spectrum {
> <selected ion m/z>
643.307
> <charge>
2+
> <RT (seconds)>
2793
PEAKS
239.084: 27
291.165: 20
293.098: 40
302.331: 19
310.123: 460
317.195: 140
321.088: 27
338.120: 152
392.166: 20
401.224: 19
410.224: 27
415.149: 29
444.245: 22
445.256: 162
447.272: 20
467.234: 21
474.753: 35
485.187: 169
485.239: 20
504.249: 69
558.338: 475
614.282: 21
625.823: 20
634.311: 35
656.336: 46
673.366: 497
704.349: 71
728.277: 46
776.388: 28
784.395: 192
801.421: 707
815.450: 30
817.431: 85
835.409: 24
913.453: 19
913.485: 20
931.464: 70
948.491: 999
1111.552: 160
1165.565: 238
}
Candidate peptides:
1. C(pam)YFQDLQAAR (near certain, 99%)
Mods: propionamide on C1
Calculated mass: 1284.5921 Da
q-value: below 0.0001
Source protein: Rab3 GTPase-activating protein non-catalytic subunit (RAB3GAP2, Q9H2M9)
Protein positions: 9-18
Peptide ends: one end was not made by the enzyme
Peak identities: 310.123 a2, 317.195 y3, 338.120 b2, 445.256 y4, 474.753 y8(2+), 485.187 b3, 485.239 internal QDLQ, 504.249 internal FQDL, 558.338 y5, 656.336 y6-NH3, 673.366 y6, 728.277 b5, 784.395 y7-NH3, 801.421 y7, 931.464 y8-NH3, 948.491 y8, 1111.552 y9

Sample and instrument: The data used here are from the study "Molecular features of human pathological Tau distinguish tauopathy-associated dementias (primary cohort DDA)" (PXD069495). Taxonomy: Homo sapiens. Conditions of this sample: material: cerebral cortex; clinical group: chronic traumatic encephalopathy; extract: sarkosyl-insoluble fraction. The digest was prepared with trypsin. Instrument = timsTOF Pro.